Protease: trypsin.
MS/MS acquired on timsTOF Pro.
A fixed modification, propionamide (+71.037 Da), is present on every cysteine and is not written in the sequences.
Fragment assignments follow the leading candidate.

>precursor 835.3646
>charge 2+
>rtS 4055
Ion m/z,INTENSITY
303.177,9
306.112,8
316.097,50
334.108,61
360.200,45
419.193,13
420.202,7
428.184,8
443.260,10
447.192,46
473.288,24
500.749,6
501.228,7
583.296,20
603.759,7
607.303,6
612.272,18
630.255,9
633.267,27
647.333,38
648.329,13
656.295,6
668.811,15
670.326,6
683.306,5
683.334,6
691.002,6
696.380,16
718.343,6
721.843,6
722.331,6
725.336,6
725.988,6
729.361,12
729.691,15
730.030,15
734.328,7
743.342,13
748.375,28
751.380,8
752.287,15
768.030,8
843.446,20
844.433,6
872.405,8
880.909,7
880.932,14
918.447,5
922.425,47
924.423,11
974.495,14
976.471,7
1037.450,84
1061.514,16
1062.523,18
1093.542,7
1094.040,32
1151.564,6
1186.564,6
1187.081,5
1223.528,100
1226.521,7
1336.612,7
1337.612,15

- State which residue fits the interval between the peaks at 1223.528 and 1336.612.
  The peaks are 113.084 apart, matching leucine or isoleucine (L/I) with residue mass 113.084.

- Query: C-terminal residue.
  Arginine (R).

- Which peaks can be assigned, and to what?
  y3 +AGR = 303.177, y4 +G = 360.200, y5 +I = 473.288, y6 +C = 647.333, y7 +T = 748.375, y8 +C = 922.425, y9 +D = 1037.450, y10 +W = 1223.528, y10++ = 612.272, y11 +I = 1336.612, y11++ = 668.811, y12++ +M = 734.328, b3 +DSM = 334.108, b4 +I = 447.192, b5 +W = 633.267, y10-NH3++ = 603.759, y12-H2O++ = 725.336, b3-H2O = 316.097, a3 = 306.112, a4 = 419.193

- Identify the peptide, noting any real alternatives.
  DSMIWDCTCIGAGR
Conf.: 0.99
Apparently also in the isolation window: MADPQSIQESQNLSMFLANHNK (3+, m/z 835.07): y5 = 583.296, b6 = 630.255, y6 = 696.380, b7 = 743.342, y7 = 843.446, y8 = 974.495